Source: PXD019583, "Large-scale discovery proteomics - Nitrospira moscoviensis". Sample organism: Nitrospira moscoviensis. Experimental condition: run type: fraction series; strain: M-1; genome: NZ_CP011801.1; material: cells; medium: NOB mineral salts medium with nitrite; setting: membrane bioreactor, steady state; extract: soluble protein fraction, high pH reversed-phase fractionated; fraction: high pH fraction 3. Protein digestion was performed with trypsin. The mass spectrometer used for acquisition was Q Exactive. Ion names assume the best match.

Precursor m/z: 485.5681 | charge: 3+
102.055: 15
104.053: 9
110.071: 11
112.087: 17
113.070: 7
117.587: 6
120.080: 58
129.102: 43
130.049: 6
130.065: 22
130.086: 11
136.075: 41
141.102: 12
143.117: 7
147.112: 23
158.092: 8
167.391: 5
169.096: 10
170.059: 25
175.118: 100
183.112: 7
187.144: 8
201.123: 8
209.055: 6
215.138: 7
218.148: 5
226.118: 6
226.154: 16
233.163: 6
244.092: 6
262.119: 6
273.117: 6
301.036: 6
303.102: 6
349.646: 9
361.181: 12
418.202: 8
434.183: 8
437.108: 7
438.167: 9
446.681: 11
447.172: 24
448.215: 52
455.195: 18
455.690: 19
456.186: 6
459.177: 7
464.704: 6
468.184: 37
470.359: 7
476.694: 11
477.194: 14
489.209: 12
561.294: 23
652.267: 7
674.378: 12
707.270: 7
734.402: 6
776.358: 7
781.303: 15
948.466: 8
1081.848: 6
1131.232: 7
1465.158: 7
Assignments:
- 102.055: imm. E
- 104.053: imm. M
- 112.087: imm. R-17
- 136.075: imm. Y
- 158.092: y1-17
- 169.096: b2-17
- 175.118: y1
- 361.181: y3
- 448.215: y4
- 489.209: b5
- 561.294: y5
- 652.267: b6
- 674.378: y6
- 781.303: b7
- 948.466: y8-18
Peptide: KGDGMYELISGER
Match confidence: 0.99
PTMs: none
Monoisotopic mass: 1453.6871 Da
Mass error: -3.2 ppm
Share of listed intensity explained: 37%
Backbone bonds with an ion: 7 of 12
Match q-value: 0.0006
Taxon: Nitrospira moscoviensis